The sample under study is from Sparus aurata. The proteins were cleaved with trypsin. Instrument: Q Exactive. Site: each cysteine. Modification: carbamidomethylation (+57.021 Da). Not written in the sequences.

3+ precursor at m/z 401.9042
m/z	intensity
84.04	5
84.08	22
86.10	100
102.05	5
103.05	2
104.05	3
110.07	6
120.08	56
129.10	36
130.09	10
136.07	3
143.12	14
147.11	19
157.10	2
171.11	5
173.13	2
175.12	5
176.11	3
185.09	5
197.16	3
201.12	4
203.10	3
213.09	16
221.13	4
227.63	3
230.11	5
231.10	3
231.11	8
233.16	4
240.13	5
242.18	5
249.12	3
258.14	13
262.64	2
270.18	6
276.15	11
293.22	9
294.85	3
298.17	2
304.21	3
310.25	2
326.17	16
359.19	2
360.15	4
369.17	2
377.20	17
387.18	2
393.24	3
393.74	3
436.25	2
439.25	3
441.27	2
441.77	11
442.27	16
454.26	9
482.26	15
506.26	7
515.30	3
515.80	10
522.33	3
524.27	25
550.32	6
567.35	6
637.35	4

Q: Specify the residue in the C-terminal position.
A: That is lysine (K).

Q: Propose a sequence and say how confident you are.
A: LKPDLLFTEK
How sure: very strong

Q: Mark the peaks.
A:
m/z 84.04: immonium E-H2O
m/z 84.08: immonium K-NH3
m/z 86.10: immonium L/I
m/z 102.05: immonium E
m/z 120.08: immonium F
m/z 129.10: y(1)-H2O+
m/z 130.09: y(1)-NH3+
m/z 147.11: y(1)+
m/z 185.09: internal PD-CO
m/z 203.10: internal TE-CO
m/z 213.09: internal PD
m/z 221.13: internal FT-CO
m/z 227.63: b(4)++
m/z 231.10: internal TE
m/z 231.11: internal FT-H2O
m/z 242.18: b(2)+
m/z 249.12: internal FT
m/z 258.14: y(2)-H2O+
m/z 262.64: y(4)++
m/z 276.15: y(2)+
m/z 326.17: internal PDL
m/z 359.19: y(3)-H2O+
m/z 377.20: y(3)+
m/z 436.25: b(4)-H2O+
m/z 439.25: internal PDLL
m/z 454.26: b(4)+
m/z 506.26: y(4)-H2O+
m/z 524.27: y(4)+
m/z 550.32: b(5)-NH3+
m/z 567.35: b(5)+
m/z 637.35: y(5)+